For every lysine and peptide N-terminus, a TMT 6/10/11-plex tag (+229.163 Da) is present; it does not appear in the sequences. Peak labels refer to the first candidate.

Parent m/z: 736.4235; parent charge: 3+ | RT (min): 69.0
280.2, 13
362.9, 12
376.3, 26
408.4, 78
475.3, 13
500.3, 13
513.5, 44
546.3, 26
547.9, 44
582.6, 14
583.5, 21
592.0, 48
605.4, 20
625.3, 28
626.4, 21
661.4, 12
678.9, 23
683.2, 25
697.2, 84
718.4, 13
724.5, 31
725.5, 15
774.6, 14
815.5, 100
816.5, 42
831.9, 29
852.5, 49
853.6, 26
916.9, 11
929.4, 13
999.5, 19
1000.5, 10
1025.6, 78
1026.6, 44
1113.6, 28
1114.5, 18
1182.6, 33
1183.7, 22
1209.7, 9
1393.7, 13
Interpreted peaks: [(376.3, "y1 +K"), (475.3, "y2 +V"), (546.3, "y3 +A"), (661.4, "y4 +D"), (718.4, "y5 +G"), (815.5, "y6 +P"), (408.4, "y6^2+"), (1025.6, "y8 +PL"), (513.5, "y8^2+"), (547.9, "y9^2+ +S(-18.01)"), (625.3, "b4"), (724.5, "b5 +V"), (362.9, "b5^2+"), (852.5, "b6 +Q"), (999.5, "b7 +F"), (500.3, "b7^2+"), (1113.6, "b8 +N"), (1182.6, "b9 +S(-18.01)"), (592.0, "b9^2+"), (697.2, "b11^2+ +PL"), (831.9, "b14^2+ +PGD"), (916.9, "b16^2+ +AV"), (725.5, "b5 isotope"), (816.5, "y6 isotope"), (853.6, "b6 isotope"), (1000.5, "b7 isotope"), (1026.6, "y8 isotope"), (1114.5, "b8 isotope"), (1183.7, "b9 isotope")]
Rank 1: APLNVQFNS(-18.01)PLPGDAVK
Match confidence: 90%
Other contenders: none in contention
Precursor mass error: -1.3 ppm
Matched intensity: 84%
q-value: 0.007
Measured neutral mass: 2206.249 Da
Order not fixed by the main ion series: A1-N4, P10-L11

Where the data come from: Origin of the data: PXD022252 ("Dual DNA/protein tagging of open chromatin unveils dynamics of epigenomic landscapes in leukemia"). This sample is of Homo sapiens origin. The sample: material: nuclear lysate; extract: streptavidin enrichment of biotin-tagged chromatin proteins. Proteins were proteolysed with trypsin. Spectra were recorded on LTQ Orbitrap using CID fragmentation. Expect fragment mass errors of up to 0.5 m/z.